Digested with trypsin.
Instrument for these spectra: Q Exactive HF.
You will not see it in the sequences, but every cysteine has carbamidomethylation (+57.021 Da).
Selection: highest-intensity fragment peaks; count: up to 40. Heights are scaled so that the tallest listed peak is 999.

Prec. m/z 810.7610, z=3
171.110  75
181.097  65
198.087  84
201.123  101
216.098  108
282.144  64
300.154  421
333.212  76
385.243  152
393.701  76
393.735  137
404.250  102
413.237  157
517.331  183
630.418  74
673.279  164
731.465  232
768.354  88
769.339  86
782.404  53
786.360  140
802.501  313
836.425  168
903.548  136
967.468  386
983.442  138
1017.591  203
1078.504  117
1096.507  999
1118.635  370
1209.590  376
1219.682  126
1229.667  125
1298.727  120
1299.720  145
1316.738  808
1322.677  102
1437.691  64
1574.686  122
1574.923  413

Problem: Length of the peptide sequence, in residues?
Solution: Number of residues: 24.

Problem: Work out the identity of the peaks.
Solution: [(333.212, "y3"), (404.250, "y4"), (517.331, "y5"), (630.418, "y6"), (731.465, "y7"), (802.501, "y8"), (903.548, "y9"), (1017.591, "y10"), (1118.635, "y11"), (1219.682, "y12"), (1316.738, "y13"), (171.110, "b2"), (673.279, "b7"), (786.360, "b8"), (1298.727, "y13-H2O"), (1299.720, "y13-NH3"), (768.354, "b8-H2O"), (769.339, "b8-NH3"), (983.442, "b10-H2O"), (198.087, "internal NT-H2O"), (201.123, "internal SL"), (216.098, "internal NT"), (385.243, "internal ILAS")]

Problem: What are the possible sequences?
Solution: LGDGNTDIQSLPTTNTATILASVK
Estimated confidence: very high, 99%
Probably co-isolated: LADLIEMNAEYIAR/2 at m/z 811.42, with b3 300.154, b4 413.237, y7 836.425, y8 967.468, y9 1096.507, y10 1209.590, y11 1322.677, y12 1437.691